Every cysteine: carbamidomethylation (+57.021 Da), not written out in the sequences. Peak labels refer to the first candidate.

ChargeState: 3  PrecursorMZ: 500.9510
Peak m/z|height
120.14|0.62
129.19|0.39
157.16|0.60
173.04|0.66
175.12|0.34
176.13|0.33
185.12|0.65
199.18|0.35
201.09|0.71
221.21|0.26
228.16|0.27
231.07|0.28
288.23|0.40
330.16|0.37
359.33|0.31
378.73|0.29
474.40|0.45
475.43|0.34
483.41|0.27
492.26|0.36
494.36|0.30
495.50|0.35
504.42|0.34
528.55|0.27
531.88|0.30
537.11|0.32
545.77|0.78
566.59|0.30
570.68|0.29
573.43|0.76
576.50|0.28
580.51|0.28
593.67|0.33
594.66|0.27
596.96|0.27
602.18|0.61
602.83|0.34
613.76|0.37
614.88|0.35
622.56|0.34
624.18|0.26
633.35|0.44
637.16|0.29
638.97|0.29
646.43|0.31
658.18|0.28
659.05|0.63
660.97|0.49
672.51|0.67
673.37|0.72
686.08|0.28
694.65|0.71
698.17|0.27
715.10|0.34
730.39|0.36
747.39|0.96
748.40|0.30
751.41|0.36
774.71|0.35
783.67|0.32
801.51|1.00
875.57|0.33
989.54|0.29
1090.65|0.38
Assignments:
ion	m/z
a2 or y1-18	157.16
y1	175.12
b2	185.12
y2	288.23
b5-18	494.36
y8^2	495.50
y4	504.42
y9^2	545.77
y10^2	602.18
y5	633.35
y11^2	659.05
y12^2	694.65
y6	747.39
y6 isotope	748.40
y7	875.57
y8	989.54
y9	1090.65
Proposed peptide: IAILTNKNESEIR
Match probability: 0.99
Could also be: -
Formula: C64H113N19O22 | Matched intensity: 32% | Bonds covered: 11 of 12 | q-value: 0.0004 | Source protein: Carbamoyl phosphate synthase large chain (carB, P57244) | Observed mass: 1499.831 Da | Order not shown by the fragments: S10-E11

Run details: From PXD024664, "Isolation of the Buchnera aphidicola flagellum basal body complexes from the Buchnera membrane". The specimen is from Buchnera aphidicola str. APS (Acyrthosiphon pisum). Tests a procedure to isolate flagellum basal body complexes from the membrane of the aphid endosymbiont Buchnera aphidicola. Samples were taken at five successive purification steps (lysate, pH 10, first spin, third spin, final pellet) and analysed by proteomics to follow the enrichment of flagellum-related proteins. Buchnera cells isolated from pea aphids, lysed (lysozyme, EDTA, Triton, DNase), pH 10, 5000g spins, 30,000g pellet in TET buffer; SDS-PAGE bands excised; C18 nanoLC-MS/MS on Orbitrap Fusion, HCD; SEQUEST/Proteome Discoverer. The sample: strain: APS (symbiont of Acyrthosiphon pisum); material: Buchnera cells isolated from pea aphids; host: Acyrthosiphon pisum line LSR1, 4th instar. Proteins were cut into peptides with trypsin. Acquired on Orbitrap Fusion. Low-resolution MS/MS; allow 0.5 m/z on fragment masses.